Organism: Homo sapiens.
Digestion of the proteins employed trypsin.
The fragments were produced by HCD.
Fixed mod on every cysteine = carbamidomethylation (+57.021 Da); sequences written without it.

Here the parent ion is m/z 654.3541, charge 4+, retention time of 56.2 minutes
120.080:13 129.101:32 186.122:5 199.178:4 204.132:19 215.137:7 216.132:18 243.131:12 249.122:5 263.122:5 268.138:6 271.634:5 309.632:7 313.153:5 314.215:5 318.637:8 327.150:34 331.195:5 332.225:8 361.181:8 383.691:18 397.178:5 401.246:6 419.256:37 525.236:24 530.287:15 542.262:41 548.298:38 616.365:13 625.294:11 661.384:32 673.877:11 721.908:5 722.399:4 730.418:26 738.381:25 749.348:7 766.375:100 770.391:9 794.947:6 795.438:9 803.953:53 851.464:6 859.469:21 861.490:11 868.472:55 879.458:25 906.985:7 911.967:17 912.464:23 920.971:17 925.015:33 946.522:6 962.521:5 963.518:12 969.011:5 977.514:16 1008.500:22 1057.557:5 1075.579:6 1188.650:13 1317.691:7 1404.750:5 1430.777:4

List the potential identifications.
[-17.0265]-QREQQLLEFLDRLTSLLESKGK (almost certain)

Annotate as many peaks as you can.
120.080 Imm-F | 129.101 y1-H2O | 186.122 y2-H2O | 204.132 y2 | 215.137 internal LT | 216.132 internal SK | 243.131 internal LE | 263.122 b4++ | 268.138 b2 | 314.215 y3-H2O | 318.637 b5-NH3++ | 327.150 b5++ | 331.195 y6++ | 332.225 y3 | 383.691 b6++ | 397.178 b3 | 401.246 y4-H2O | 419.256 y4 | 525.236 b4 | 530.287 y5-H2O | 542.262 internal REQQ | 548.298 y5 | 616.365 y11++ | 661.384 y6 | 673.877 y12++ | 721.908 y13-NH3++ | 730.418 y13++ | 738.381 a6 | 749.348 b6-NH3 | 766.375 b6 | 770.391 b12++ | 794.947 y14-H2O++ | 795.438 y14-NH3++ | 803.953 y14++ | 851.464 a7 | 859.469 y15-H2O++ | 861.490 y8 | 868.472 y15++ | 879.458 b7 | 911.967 b15-H2O++ | 912.464 b15-NH3++ | 920.971 b15++ | 925.015 y16++ | 977.514 b16++ | 1008.500 b8

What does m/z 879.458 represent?
The peak at m/z 879.458 is b7: the first 7 residues (QREQQLL), charge 1+.

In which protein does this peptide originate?
Tetratricopeptide repeat protein 5 (TTC5, Q8N0Z6), residues 262 to 283.

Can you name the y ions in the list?
y2, y3, y4, y5, y6, y8, y11, y12, y13, y14, y15 and y16.